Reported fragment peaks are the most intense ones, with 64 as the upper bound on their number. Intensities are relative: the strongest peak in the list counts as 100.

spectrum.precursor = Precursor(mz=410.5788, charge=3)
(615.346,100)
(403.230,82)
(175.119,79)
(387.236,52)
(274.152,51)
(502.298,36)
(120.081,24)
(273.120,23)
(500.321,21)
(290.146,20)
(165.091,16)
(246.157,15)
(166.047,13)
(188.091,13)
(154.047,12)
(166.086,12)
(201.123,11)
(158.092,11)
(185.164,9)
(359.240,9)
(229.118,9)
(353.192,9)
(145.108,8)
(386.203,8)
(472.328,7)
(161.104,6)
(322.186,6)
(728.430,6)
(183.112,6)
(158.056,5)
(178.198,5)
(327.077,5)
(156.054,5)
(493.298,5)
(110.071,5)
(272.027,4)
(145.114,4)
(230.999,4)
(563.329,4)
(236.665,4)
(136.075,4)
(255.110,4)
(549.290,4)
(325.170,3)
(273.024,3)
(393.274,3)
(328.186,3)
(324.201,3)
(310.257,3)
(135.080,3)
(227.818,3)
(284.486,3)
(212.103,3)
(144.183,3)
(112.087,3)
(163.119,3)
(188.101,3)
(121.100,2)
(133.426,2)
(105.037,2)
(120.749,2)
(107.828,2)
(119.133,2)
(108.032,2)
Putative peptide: [iTRAQ4plex]-EIIDLVLDR
Confidence: very high, 99%
Elemental formula: C52[13C]3H96N13[15N]O17; Calculated monoisotopic mass: 1228.7149 Da; Precursor mass error: -0.3 ppm; Share of listed intensity explained: 70%; Bonds covered: 8 of 8; Residues whose order the peaks leave open: none
Fragment matches:
(615.346,100) b4+
(403.230,82) y3+
(175.119,79) y1+
(387.236,52) b2+
(274.152,51) b1+
(502.298,36) y4+
(120.081,24) unknown
(273.120,23) y2-NH3+
(500.321,21) b3+
(290.146,20) y2+
(165.091,16) unknown
(246.157,15) a1+
(166.047,13) unknown
(188.091,13) unknown
(154.047,12) unknown
(166.086,12) unknown
(201.123,11) int. ID-CO
(158.092,11) y1-NH3+
(185.164,9) unknown
(359.240,9) a2+
(229.118,9) int. ID
(353.192,9) unknown
(145.108,8) intact tag
(386.203,8) y3-NH3+
(472.328,7) a3+
(161.104,6) unknown
(322.186,6) unknown
(728.430,6) b5+
(183.112,6) unknown
(158.056,5) unknown
(178.198,5) unknown
(327.077,5) unknown
(156.054,5) unknown
(493.298,5) unknown
(110.071,5) unknown
(272.027,4) unknown
(145.114,4) unknown
(230.999,4) unknown
(563.329,4) unknown
(236.665,4) unknown
(136.075,4) unknown
(255.110,4) unknown
(549.290,4) unknown
(325.170,3) unknown
(273.024,3) unknown
(393.274,3) unknown
(328.186,3) int. DLV
(324.201,3) unknown
(310.257,3) unknown
(135.080,3) unknown
(227.818,3) unknown
(284.486,3) unknown
(212.103,3) unknown
(144.183,3) unknown
(112.087,3) imm. R-NH3
(163.119,3) unknown
(188.101,3) unknown
(121.100,2) unknown
(133.426,2) unknown
(105.037,2) unknown
(120.749,2) unknown
(107.828,2) unknown
(119.133,2) unknown
(108.032,2) unknown

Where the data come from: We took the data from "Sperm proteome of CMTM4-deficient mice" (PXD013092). Sample organism: Mus musculus. Pooled sperm proteins reduced with DTT, alkylated with iodoacetamide, trypsin digested overnight, iTRAQ labelled; analysed on a Q Exactive. The sample: material: sperm; itraq mix: Cmtm4 knockout and wild type. The protease used was trypsin. Instrument: Q Exactive.